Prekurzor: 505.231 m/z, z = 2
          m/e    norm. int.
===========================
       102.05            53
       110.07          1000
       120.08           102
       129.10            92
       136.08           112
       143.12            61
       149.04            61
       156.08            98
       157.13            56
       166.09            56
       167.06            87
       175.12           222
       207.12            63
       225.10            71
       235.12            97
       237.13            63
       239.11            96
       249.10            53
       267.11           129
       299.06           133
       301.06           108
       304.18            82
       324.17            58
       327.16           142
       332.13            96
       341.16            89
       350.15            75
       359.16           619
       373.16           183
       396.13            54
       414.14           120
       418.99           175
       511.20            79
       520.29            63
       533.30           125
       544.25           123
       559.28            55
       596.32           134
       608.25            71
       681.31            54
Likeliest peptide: HEM(ox)PPHVF
Conf.: confident, 99%
Modifications: oxidation on M3 | Theoretical neutral mass: 1008.4487 Da | Explained intensity: 46% | From protein: Myosin heavy chain (O3P69_008208, A0AAW0T1N7) | Species: Scylla paramamosain | Measured neutral mass: 1008.447 Da | Specificity: one end was not made by the enzyme | Order not shown by the fragments: H1-E2
Labelled peaks: y1 at 166.09 | y5 at 596.32 | b2 at 267.11 | b3 at 414.14 | b4 at 511.20 | b5 at 608.25 | b6²⁺ at 373.16 | b2-H2O at 249.10 | b3-CH4SO at 350.15 | b3-H2O at 396.13 | b5-CH4SO at 544.25 | b6-CH4SO at 681.31 | a2 at 239.11 | imm E at 102.05 | imm H at 110.07 | imm F at 120.08

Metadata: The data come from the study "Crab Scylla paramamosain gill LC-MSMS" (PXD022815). The sample comes from Scylla paramamosain. The enzyme used for digestion was trypsin. The mass spectrometer used was Orbitrap Fusion Lumos, with HCD as the fragmentation method.